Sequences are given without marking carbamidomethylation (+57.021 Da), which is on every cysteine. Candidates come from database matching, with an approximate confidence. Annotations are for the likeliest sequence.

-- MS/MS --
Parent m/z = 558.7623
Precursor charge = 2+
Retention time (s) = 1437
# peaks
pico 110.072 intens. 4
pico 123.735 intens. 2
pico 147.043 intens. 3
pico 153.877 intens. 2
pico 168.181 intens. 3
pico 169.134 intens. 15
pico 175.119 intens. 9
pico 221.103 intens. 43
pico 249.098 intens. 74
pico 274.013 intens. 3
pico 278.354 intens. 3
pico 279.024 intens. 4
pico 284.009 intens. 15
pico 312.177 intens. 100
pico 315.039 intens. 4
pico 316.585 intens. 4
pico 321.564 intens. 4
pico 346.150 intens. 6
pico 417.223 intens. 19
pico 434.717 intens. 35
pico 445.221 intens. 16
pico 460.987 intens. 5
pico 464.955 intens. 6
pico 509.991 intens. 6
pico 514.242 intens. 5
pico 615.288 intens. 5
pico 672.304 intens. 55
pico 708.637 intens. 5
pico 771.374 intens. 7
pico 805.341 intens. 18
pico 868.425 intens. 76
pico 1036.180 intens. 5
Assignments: 175.119 y1 | 312.177 y2 | 615.288 y5 | 672.304 y6 | 771.374 y7 | 868.425 y8 | 434.717 y8^2 | 249.098 b2 | 346.150 b3 | 445.221 b4 | 805.341 b8 | 221.103 a2 | 417.223 a4 | 110.072 imm H
Suggested sequence: (pyro)-QHPVGTSDHR
Probability: 99%
Mass error: -0.7 ppm
Intensity explained: 83%
Bond coverage: 6 of 9
From protein: MHC class I polypeptide-related sequence A (MICA, Q29983)
Measured neutral mass: 1115.510 Da
Order taken from the database: Q1-H2, T6-D8

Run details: Derived from Homo sapiens. Precursors were fragmented using HCD.